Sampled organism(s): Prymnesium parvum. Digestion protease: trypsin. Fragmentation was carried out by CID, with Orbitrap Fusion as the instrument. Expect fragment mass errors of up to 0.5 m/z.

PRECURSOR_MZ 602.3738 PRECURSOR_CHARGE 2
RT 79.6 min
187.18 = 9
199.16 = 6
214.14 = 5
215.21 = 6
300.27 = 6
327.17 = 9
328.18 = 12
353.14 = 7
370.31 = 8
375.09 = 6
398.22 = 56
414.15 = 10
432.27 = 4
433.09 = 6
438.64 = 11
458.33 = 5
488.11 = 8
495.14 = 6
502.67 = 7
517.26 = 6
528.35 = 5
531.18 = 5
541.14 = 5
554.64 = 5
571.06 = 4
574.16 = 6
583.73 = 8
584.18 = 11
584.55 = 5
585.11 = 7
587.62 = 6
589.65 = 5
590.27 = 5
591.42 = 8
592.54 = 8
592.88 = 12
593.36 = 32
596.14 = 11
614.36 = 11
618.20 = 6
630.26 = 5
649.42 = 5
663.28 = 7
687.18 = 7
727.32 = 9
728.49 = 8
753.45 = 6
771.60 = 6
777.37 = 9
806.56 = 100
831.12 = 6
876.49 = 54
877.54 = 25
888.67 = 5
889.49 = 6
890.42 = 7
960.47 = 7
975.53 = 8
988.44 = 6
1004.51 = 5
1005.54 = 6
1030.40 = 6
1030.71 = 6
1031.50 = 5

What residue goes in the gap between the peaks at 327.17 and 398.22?
The gap amounts to 71.05; the matching residue is alanine (A) at residue mass 71.04.

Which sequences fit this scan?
{"AAALAPIPAALPK": "99%"}

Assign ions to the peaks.
- y8, 806.56
- y9, 877.54
- b3, 214.14
- b4, 327.17
- b5, 398.22
- b11, 960.47
- b7-H2O, 590.27
- a5, 370.31
- precursor-H2O 2+, 593.36

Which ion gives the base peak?
At m/z 806.56 the ion is y8, which denotes the last 8 residues (PIPAALPK), charge 1+.